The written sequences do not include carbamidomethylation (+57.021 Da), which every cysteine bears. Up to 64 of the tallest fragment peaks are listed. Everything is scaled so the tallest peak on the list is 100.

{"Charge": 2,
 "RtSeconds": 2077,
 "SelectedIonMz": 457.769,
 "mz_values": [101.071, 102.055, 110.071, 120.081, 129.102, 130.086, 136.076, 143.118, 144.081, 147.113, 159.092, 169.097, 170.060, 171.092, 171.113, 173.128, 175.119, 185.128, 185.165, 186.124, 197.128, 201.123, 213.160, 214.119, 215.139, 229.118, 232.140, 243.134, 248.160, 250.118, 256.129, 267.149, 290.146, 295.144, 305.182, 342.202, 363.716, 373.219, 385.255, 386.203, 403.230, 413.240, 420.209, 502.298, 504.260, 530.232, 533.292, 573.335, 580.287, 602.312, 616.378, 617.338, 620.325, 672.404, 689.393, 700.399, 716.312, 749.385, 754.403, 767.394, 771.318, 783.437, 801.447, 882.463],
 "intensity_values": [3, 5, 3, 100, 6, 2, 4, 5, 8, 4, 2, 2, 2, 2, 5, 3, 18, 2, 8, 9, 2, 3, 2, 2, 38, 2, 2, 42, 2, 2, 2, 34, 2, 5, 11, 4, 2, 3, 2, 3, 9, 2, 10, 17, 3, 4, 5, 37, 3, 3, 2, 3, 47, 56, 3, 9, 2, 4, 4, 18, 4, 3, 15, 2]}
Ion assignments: 175.119 is y1 +R, 290.146 is y2 +D, 403.230 is y3 +L, 502.298 is y4 +V, 573.335 is y5 +A, 672.404 is y6 +V, 801.447 is y7 +E, 243.134 is b2 +LE, 342.202 is b3 +V, 413.240 is b4 +A, 386.203 is y3-17, 783.437 is y7-18, 215.139 is a2, 102.055 is imm(E)
Likeliest peptide: LEVAVLDR, high
Molecular formula: C40H71N11O13 | Theoretical neutral mass: 913.5233 Da | Bonds covered: 7 of 7 | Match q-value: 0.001 | Precursor neutral mass: 913.523 Da | Order taken from the database: none
Apparently also in the isolation window: FFSIDGTK (2+), giving 147.113 is y1, 248.160 is y2, 295.144 is b2, 305.182 is y3, 420.209 is y4, 533.292 is y5, 620.325 is y6, 767.394 is y7

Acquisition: The proteins had been digested by trypsin. For these measurements the instrument was Orbitrap Exploris 480 and fragmentation was done by HCD.